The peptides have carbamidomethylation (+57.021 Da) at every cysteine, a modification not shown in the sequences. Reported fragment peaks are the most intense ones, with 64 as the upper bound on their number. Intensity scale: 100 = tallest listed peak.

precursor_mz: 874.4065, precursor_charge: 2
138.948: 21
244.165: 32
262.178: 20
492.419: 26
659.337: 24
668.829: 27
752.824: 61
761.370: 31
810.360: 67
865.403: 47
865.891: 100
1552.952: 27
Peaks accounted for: 244.165 (y2) | 761.370 (b6) | 752.824 (b12 2+) | 865.403 (precursor-H2O 2+) | 865.891 (precursor-NH3 2+)
Sequence: FGERRDEQMEPEPK
Posterior probability: 0.60
Precursor neutral mass: 1746.798 Da

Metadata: Species in the dataset: Homo sapiens and Mus musculus. The enzyme used for digestion was trypsin. The spectra were recorded on Q Exactive.